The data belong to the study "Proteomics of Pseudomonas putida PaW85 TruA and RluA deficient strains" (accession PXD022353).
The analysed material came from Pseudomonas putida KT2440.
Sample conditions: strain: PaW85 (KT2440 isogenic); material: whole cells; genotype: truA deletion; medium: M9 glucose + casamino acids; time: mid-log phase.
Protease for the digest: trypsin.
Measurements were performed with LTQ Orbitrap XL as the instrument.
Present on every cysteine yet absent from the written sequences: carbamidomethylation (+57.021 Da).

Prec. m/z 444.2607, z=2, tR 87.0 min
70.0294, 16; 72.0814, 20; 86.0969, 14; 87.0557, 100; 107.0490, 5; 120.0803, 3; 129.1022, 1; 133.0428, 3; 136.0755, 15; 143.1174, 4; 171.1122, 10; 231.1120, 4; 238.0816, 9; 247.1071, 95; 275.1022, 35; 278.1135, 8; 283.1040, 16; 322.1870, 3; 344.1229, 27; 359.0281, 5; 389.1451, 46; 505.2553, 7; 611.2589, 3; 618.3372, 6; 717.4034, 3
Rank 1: VAVILCGR (prob. 0.90)
PTMs: only the fixed ones
Molecular formula: C38H70N12O10S
Calculated monoisotopic mass: 886.5059 Da
Intensity explained: 15%
Backbone bonds with an ion: 3 of 7
Source protein: Threonine ammonia-lyase / dehydratase (PP_3191, Q88I11)
Organism: Pseudomonas putida
Order not shown by the fragments: V1-A2, L5-R8
Peaks accounted for:
mz,ion
72.0814,immonium V
86.0969,immonium L/I
133.0428,immonium C(cam)
143.1174,a2
171.1122,b2
505.2553,y4
618.3372,y5
717.4034,y6